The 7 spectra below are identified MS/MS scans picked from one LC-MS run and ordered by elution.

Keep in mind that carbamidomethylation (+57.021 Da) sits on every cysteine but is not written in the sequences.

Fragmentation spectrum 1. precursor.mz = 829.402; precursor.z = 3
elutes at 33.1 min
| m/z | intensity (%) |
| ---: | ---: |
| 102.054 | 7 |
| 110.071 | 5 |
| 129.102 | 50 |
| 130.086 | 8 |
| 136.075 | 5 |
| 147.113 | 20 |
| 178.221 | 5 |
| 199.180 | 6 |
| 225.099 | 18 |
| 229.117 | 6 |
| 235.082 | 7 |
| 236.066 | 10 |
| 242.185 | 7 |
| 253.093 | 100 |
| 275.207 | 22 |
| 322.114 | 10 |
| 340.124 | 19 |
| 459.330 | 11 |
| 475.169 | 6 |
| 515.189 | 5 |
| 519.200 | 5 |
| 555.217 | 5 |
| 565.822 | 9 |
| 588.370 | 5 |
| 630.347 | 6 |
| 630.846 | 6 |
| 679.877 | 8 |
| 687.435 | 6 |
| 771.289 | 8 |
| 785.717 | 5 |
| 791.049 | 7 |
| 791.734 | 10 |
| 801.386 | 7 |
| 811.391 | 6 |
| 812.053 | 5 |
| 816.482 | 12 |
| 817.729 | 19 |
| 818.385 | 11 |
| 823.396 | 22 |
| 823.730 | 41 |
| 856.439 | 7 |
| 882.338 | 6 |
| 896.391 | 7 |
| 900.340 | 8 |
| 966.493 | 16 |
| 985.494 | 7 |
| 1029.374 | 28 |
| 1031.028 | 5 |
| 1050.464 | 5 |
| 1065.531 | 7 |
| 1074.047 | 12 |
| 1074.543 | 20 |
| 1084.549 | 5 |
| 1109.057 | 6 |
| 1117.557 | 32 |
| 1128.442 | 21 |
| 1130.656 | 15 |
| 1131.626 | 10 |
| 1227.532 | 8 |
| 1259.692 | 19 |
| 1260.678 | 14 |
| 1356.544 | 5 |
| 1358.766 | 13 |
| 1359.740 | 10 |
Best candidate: DHSSQSEEEVVEGEKEVEALKK (confident, 99%)
Mods: none
Measured neutral mass: 2485.184 Da
Stretches of unproven order: D1-H2, S4-Q5, S6-E7, G13-K15, A19-L20
Marked peaks: y1 +K (147.11) | y2 +K (275.21) | y4 +AL (459.33) | y5 +E (588.37) | y6 +V (687.44) | y7 +E (816.48) | y10 +GEK (1130.66) | y10 2+ (565.82) | y11 +E (1259.69) | y11 2+ (630.35) | y12 +V (1358.77) | y12 2+ (679.88) | y17 2+ (966.49) | y19 2+ +SQ (1074.05) | y20 2+ +S (1117.56) | b2 +DH (253.09) | b3 +S (340.12) | b5 +SQ (555.22) | b7 +SE (771.29) | b8 +E (900.34) | b9 +E (1029.37) | b9 2+ (515.19) | b10 +V (1128.44) | b11 +V (1227.53) | b12 +E (1356.54) | y1-H2O (129.10) | y1-NH3 (130.09) | y19-NH3 2+ (1065.53) | y20-NH3 2+ (1109.06) | b2-H2O (235.08) | b3-H2O (322.11) | b8-H2O (882.34) | a2 (225.10) | p-H2O 3+ (823.40) | p-NH3 3+ (823.73) | internal-EV (229.12) | internal-LK (242.19) | internal-SEEE (475.17) | immonium E (102.05) | immonium H (110.07) | y11 2+ isotope (630.85) | y19 2+ isotope (1074.54)

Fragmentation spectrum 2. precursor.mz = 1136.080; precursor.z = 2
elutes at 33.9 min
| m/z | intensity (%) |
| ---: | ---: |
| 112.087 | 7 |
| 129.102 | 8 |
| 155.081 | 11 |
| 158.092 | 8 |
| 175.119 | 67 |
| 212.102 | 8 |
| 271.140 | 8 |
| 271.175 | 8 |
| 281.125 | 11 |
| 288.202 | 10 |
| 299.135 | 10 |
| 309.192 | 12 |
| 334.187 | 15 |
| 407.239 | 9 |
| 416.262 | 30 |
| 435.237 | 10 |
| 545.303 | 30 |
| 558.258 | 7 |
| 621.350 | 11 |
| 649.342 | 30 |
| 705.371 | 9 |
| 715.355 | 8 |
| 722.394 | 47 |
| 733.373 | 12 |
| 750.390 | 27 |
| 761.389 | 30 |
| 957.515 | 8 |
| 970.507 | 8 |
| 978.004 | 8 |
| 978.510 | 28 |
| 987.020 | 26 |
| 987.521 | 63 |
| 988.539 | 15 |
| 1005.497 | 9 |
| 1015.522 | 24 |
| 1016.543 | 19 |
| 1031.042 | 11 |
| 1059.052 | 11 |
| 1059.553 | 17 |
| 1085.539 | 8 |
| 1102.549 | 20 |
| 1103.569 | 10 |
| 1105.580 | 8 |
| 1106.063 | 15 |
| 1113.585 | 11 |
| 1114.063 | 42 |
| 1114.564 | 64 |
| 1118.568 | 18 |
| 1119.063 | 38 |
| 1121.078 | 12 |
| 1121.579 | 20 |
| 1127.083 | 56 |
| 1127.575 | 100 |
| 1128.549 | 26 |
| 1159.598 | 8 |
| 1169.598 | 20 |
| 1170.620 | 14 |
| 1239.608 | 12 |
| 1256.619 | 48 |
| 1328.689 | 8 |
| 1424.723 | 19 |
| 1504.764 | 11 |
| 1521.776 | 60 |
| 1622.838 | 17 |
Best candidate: GPGSPPRTPPAPGPPSFEEQLR (confident, 99%)
Mods: none
Measured neutral mass: 2270.145 Da
Stretches of unproven order: G1-P2, P5-R7, P10-A11, P12-G13, P15-E18
Marked peaks: y1 +R (175.12) | y2 +L (288.20) | y3 +Q (416.26) | y4 +E (545.30) | y8 (1005.50) | y9 +P (1102.55) | y11 +PG (1256.62) | y13 +PA (1424.72) | y14 +P (1521.78) | y14 2+ (761.39) | y15 +T (1622.84) | y18 2+ +PPR (987.02) | y20 2+ +GS (1059.05) | b2 +GP (155.08) | b3 +G (212.10) | b4 +S (299.14) | b7 +PPR (649.34) | b8 +T (750.39) | b11 +PPA (1015.52) | b13 +PG (1169.60) | y1-NH3 (158.09) | y2-NH3 (271.18) | y9-NH3 (1085.54) | y11-NH3 (1239.61) | y14-NH3 (1504.76) | y18-H2O 2+ (978.00) | y18-NH3 2+ (978.51) | b4-H2O (281.13) | b8-NH3 (733.37) | a4 (271.14) | a7 (621.35) | a8 (722.39) | p-H2O 2+ (1127.08) | p-NH3 2+ (1127.58) | internal-PPSFE (558.26) | immonium R-NH3 (112.09) | y20 2+ isotope (1059.55)

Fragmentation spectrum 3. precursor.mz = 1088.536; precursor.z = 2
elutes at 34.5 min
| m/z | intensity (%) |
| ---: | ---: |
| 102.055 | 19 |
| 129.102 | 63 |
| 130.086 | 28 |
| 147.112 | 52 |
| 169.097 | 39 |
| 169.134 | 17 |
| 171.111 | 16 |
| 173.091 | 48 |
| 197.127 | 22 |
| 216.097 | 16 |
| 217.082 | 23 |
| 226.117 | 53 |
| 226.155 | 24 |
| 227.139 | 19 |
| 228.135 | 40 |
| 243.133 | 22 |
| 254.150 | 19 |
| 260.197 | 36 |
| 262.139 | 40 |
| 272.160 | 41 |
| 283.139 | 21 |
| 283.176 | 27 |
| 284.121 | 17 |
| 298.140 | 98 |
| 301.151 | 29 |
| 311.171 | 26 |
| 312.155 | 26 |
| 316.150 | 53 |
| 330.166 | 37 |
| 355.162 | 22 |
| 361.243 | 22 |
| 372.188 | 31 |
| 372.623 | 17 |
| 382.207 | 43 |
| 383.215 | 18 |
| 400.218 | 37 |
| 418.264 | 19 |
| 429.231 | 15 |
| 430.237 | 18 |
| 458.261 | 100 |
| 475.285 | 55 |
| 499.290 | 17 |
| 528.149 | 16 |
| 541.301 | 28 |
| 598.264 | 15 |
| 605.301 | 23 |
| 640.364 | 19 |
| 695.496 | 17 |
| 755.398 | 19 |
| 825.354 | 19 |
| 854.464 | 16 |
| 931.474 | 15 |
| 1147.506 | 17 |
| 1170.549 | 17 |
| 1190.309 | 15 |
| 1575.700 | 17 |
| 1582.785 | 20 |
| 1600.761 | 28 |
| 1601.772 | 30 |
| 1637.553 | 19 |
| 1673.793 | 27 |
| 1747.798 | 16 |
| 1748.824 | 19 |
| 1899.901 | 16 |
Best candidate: VSELFGGCCRPGGGPAVGGTLK (fairly confident, 90%)
Mods: only the fixed ones
Measured neutral mass: 2175.057 Da
Stretches of unproven order: V1-E3, G6-V17
Marked peaks: y1 +K (147.11) | y2 +L (260.20) | y3 +T (361.24) | y4 +G (418.26) | y5 +G (475.29) | y17 (1600.76) | b3 +VSE (316.15) | b4 +L (429.23) | y1-H2O (129.10) | y1-NH3 (130.09) | y5-NH3 (458.26) | b2-H2O (169.10) | b3-H2O (298.14) | internal-GGT (216.10) | internal-GPA (226.12) | internal-AVG (228.14) | internal-GTL-H2O (254.15) | internal-GTL (272.16) | internal-GGPA (283.14) | internal-SEL-H2O (312.16) | internal-SEL (330.17) | internal-PAVGG (382.21) | immonium E (102.06) | y17 isotope (1601.77)

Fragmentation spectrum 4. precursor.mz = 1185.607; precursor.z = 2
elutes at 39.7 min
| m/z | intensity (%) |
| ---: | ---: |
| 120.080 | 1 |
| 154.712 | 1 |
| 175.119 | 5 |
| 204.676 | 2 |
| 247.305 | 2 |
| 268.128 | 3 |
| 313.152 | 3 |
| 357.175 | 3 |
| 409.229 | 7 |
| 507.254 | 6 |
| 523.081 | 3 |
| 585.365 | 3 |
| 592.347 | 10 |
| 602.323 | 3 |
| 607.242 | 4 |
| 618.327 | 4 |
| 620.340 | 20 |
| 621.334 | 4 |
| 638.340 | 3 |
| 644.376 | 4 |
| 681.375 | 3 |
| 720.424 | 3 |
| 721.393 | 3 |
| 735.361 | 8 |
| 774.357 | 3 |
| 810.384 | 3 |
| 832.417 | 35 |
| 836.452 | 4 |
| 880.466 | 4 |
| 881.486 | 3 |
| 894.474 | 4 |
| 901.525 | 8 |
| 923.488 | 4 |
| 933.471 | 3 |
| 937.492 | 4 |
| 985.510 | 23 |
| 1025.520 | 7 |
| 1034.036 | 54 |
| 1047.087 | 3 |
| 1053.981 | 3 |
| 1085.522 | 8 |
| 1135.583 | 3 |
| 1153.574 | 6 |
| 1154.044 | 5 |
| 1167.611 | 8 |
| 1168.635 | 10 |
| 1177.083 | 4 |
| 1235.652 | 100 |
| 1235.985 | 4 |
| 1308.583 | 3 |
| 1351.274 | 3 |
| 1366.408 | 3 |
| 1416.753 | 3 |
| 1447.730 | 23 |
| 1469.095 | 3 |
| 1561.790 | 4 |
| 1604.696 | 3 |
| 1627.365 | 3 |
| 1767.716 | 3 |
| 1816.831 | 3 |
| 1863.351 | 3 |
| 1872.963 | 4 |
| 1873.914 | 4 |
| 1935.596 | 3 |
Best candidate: TTTPPPSQIPDPPFSSPITPHR (fairly confident, 90%)
Mods: none
Measured neutral mass: 2369.199 Da
Stretches of unproven order: P6-Q8, P10-D11, P12-F14, P17-T19, P20-H21
Marked peaks: y1 +R (175.12) | y3 +PH (409.23) | y6 +PIT (720.42) | y8 +SS (894.47) | y11 +PPF (1235.65) | y11 2+ (618.33) | y13 +PD (1447.73) | y17 (1872.96) | y18 2+ +P (985.51) | y19 2+ +P (1034.04) | b8 (810.38) | b9 +I (923.49) | b11 +PD (1135.58) | y19-NH3 2+ (1025.52) | p-NH3 2+ (1177.08) | internal-PSQ (313.15) | internal-PPPSQ (507.25) | internal-PPPSQI (620.34) | immonium F (120.08)

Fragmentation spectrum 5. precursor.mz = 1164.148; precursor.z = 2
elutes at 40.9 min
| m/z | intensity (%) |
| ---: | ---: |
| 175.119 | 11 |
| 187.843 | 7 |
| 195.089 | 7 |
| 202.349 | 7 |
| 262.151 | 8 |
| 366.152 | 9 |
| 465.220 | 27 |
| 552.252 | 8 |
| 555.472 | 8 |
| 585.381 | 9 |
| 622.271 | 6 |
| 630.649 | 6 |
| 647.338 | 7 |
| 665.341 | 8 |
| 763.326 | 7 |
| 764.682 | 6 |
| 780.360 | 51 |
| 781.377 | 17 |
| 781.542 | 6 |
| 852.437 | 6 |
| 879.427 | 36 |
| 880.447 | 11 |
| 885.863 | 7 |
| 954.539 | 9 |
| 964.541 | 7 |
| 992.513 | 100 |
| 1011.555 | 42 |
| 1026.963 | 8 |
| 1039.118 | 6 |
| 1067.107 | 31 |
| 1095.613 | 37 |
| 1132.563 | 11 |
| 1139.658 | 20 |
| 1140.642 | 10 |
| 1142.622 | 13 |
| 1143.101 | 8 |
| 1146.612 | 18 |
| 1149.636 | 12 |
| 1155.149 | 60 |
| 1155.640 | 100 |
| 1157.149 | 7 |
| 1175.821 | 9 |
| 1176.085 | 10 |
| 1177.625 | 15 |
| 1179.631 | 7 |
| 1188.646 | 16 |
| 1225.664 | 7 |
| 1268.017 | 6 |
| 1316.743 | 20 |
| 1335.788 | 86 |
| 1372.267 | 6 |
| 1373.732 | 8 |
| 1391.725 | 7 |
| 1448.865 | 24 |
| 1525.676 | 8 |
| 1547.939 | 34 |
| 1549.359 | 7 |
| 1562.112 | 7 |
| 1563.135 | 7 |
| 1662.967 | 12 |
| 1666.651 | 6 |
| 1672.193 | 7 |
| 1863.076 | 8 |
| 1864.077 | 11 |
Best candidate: HGGNVSLDVLPVKGPQGSPLLSR (confident, 99%)
Mods: none
Measured neutral mass: 2326.281 Da
Stretches of unproven order: G3-N4, P11-V12, P15-S18, P19-L21
Marked peaks: y1 +R (175.12) | y2 +S (262.15) | y5 +PLL (585.38) | y9 (954.54) | y10 +G (1011.56) | y11 +K (1139.66) | y13 +PV (1335.79) | y14 +L (1448.87) | y15 +V (1547.94) | y16 +D (1662.97) | y18 +SL (1863.08) | y21 2+ +GNV (1067.11) | y22 2+ +G (1095.61) | b2 +HG (195.09) | b4 +GN (366.15) | b5 +V (465.22) | b6 +S (552.25) | b7 +L (665.34) | b8 +D (780.36) | b9 +V (879.43) | b10 +L (992.51) | b12 +PV (1188.65) | b13 +K (1316.74) | b14 +G (1373.73) | b7-H2O (647.34) | b8-NH3 (763.33) | p-H2O 2+ (1155.15) | p-NH3 2+ (1155.64) | y18 isotope (1864.08)

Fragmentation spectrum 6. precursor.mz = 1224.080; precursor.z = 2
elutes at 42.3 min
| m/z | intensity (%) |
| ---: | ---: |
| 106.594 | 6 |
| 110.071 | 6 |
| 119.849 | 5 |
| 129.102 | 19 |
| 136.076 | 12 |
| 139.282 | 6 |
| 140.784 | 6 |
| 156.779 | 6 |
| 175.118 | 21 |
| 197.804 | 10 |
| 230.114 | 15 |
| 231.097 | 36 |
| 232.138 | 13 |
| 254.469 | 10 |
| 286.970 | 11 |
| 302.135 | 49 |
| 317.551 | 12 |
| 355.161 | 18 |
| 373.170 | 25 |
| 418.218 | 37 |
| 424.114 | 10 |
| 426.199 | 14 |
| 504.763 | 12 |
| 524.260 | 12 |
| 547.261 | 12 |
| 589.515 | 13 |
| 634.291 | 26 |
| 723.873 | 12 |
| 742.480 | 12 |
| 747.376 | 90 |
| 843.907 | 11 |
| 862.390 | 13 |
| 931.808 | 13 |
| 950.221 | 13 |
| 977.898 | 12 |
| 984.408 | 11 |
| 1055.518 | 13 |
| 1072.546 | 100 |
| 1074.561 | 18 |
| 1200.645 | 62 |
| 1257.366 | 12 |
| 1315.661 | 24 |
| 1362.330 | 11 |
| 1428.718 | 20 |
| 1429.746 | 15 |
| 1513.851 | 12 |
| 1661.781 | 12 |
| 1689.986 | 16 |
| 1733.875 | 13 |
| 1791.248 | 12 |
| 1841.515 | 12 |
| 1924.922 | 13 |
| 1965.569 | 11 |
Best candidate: TEAAATQDCALDKPLDLSEWGR (confident, 99%)
Mods: only the fixed ones
Measured neutral mass: 2446.145 Da
Stretches of unproven order: T1-E2, A5-L11, P14-L15
Marked peaks: y1 +R (175.12) | y2 +G (232.14) | y3 +W (418.22) | y4 +E (547.26) | y5 +S (634.29) | y6 +L (747.38) | y7 +D (862.39) | y9 +PL (1072.55) | y10 +K (1200.65) | y11 +D (1315.66) | b2 +TE (231.10) | b3 +A (302.14) | b4 +A (373.17) | y9-NH3 (1055.52) | b4-H2O (355.16) | b5-H2O (426.20) | internal-TQ (230.11)

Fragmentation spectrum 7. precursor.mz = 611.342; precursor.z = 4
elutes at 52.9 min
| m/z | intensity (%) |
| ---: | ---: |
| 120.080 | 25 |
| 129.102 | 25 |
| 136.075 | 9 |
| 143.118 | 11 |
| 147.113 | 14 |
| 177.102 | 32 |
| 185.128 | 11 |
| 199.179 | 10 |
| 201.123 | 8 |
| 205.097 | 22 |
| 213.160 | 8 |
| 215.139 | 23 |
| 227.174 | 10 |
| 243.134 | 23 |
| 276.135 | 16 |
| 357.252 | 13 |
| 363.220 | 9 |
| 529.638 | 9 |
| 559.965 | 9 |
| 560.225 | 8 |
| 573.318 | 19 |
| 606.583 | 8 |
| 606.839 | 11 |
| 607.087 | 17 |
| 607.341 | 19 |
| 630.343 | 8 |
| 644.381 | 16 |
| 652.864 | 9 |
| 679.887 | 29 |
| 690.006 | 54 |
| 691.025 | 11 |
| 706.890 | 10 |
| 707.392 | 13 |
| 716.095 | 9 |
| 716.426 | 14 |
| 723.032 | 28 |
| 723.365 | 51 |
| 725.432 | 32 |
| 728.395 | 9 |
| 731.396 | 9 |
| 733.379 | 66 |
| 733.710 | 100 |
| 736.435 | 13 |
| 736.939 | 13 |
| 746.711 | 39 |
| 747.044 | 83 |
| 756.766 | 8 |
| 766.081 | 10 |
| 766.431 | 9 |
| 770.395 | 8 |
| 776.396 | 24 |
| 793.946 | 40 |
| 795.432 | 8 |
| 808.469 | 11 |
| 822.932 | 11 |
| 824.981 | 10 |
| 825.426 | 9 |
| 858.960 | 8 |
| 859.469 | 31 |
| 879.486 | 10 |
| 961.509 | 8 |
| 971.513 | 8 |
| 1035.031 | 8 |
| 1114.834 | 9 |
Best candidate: SRPLTGLMDLAKEMTKEALPIK (fairly confident, 90%)
Mods: none
Measured neutral mass: 2441.339 Da
Stretches of unproven order: S1-L7, K12-E13, M14-T15, K16-L19
Marked peaks: y1 +K (147.11) | y3 +PI (357.25) | y11 2+ (644.38) | y12 2+ +A (679.89) | y13 2+ +L (736.44) | y14 2+ +D (793.95) | y14 3+ (529.64) | y15 2+ +M (859.47) | y15 3+ (573.32) | b7 (725.43) | b7 2+ (363.22) | b9 +MD (971.51) | b13 2+ (706.89) | b15 2+ +MT (822.93) | b20 3+ (728.40) | b21 3+ +I (766.08) | y1-H2O (129.10) | b19-NH3 2+ (1035.03) | p-H2O 4+ (606.84) | p-NH3 4+ (607.09) | p-NH3 4+ isotope (607.34) | b13 2+ isotope (707.39) | y13 2+ isotope (736.94)

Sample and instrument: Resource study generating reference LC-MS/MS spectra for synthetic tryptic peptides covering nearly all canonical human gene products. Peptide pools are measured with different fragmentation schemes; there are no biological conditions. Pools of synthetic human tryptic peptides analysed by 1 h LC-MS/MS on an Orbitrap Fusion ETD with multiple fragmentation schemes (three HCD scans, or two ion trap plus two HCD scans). Experimental condition: run type: standard. These are HCD spectra. No biological sample was used; the peptides were synthesised.